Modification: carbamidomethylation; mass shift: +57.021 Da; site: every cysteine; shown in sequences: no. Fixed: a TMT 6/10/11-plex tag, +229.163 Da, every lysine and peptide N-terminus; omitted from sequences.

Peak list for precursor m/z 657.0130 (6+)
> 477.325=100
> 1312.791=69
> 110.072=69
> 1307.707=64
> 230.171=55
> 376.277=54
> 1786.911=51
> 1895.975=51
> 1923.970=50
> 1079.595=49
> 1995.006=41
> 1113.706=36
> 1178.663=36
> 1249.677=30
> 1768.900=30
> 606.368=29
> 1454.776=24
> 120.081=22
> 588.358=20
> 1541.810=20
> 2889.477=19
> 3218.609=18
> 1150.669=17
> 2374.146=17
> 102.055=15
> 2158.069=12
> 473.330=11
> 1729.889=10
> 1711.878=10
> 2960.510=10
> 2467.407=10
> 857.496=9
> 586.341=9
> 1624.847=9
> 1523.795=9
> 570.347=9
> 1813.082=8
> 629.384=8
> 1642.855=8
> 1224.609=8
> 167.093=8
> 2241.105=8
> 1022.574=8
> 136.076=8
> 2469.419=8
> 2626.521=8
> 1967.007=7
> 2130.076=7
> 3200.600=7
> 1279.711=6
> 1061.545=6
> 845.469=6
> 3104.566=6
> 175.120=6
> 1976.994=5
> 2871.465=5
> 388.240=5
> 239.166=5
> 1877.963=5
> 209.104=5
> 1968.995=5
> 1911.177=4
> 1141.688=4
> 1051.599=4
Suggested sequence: TKSCSGVEFSTSGHAYTDTGKASGNLETK
Conf.: 99%
Formula: C157[13C]16H278N40[15N]4O57S
Theoretical neutral mass: 3936.0346 Da
Precursor error: -0.1 ppm
Intensity explained: 79%
Protein match: Non-selective voltage-gated ion channel VDAC3 (VDAC3, Q9Y277)
Location: 33-61
Protein's organism: Homo sapiens
Precursor neutral mass: 3936.034 Da
Peak annotations:
m/z 102.06: immonium E
m/z 110.07: immonium H
m/z 120.08: immonium F
m/z 136.08: immonium Y
m/z 209.10: internal-HA
m/z 230.17: tag ion
m/z 239.17: y2 2+
m/z 376.28: y1
m/z 477.33: y2
m/z 588.36: y3-H2O
m/z 606.37: y3
m/z 1022.57: b5
m/z 1051.60: a6
m/z 1079.60: b6
m/z 1150.67: a7
m/z 1178.66: b7
m/z 1279.71: a8
m/z 1307.71: b8
m/z 1454.78: b9
m/z 1523.80: b10-H2O
m/z 1541.81: b10
m/z 1624.85: b11-H2O
m/z 1642.86: b11
m/z 1711.88: b12-H2O
m/z 1729.89: b12
m/z 1768.90: b13-H2O
m/z 1786.91: b13
m/z 1895.98: a14
m/z 1923.97: b14
m/z 1967.01: a15
m/z 1976.99: b15-H2O
m/z 1995.01: b15
m/z 2130.08: a16
m/z 2158.07: b16
m/z 2241.11: b17-H2O
m/z 2374.15: b18
m/z 2871.47: b21-H2O
m/z 2889.48: b21
m/z 2960.51: b22
m/z 3104.57: b24
m/z 3200.60: b25-H2O
m/z 3218.61: b25

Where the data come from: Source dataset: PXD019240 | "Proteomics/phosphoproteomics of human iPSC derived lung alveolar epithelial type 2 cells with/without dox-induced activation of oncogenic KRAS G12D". Sample: Homo sapiens. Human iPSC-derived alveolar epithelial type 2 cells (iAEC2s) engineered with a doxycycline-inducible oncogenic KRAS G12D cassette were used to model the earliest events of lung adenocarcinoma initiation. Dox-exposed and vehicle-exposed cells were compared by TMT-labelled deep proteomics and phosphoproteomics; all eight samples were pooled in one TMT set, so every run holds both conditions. Recorded for this sample: strain: iPSC line with NKX2-1 GFP and SFTPC tdTomato reporters; material: iPSC-derived alveolar epithelial type 2 cells; genotype: doxycycline-inducible KRAS G12D in AAVS1; extract: whole proteome; tmt mix: doxycycline vs vehicle. Digestion protease: trypsin. Tandem mass spectra were obtained on Q Exactive HF-X. Where isotope peaks gave a fragment's charge, it was converted to its singly charged m/z.